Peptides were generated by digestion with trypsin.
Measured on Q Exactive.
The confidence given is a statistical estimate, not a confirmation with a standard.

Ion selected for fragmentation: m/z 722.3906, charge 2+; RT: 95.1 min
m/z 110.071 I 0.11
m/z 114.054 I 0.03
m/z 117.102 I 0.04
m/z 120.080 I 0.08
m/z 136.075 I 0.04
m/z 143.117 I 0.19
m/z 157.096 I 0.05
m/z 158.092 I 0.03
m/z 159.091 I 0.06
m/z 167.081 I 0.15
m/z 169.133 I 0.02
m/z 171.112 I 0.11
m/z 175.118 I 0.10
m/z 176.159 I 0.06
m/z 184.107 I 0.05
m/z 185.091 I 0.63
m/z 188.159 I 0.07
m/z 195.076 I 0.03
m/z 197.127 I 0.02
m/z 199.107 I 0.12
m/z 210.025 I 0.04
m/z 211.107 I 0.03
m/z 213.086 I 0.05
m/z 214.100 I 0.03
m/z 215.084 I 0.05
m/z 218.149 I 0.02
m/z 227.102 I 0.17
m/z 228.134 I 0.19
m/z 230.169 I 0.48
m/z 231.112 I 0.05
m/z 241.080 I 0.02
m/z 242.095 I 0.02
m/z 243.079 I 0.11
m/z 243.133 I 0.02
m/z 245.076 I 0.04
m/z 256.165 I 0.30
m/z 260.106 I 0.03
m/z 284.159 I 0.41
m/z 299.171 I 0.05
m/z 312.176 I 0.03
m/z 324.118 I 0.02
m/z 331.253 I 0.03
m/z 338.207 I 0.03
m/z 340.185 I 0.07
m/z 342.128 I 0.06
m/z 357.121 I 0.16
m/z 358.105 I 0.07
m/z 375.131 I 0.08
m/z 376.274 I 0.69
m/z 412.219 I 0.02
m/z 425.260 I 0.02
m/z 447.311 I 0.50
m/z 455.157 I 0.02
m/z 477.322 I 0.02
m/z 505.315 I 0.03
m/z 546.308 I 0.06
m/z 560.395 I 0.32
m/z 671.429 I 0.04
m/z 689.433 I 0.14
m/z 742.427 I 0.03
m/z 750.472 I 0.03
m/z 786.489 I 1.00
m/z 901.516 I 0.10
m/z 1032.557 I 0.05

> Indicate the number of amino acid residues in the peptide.
Residues: 11.

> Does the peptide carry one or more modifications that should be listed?
Reportable modification: yes; acetylation on the N-terminus and a TMT 6/10/11-plex tag on K11.

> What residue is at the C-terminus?
K, that is, lysine.

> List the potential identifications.
(ac)-AAVQMDPELAK(tmt), probability 0.99

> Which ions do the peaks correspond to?
786.489 y(5), 376.274 y(1), 185.091 b(2), 447.311 y(2), 230.169 cleaved tag, 284.159 b(3), 560.395 y(3), 256.165 a(3), 143.117 internal AV-CO, 228.134 internal VQ, 227.102 internal PE, 167.081 b(2)-H2O, 689.433 y(4), 199.107 internal PE-CO, 171.112 internal AV, 901.516 y(6), 375.131 internal QMD, 340.185 internal PEL, 342.128 internal DPE, 299.171 internal AVQ, 157.096 a(2), 1032.557 y(7), 213.086 internal DP, 671.429 y(4)-H2O, 114.054 b(1), 260.106 internal QM, 324.118 internal DPE-H2O, 412.219 b(4), 243.133 internal EL

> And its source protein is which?
Protein AAR2 homolog (AAR2, Q9Y312), residues 2 to 12.

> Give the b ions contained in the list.
b1, b2, b3 and b4.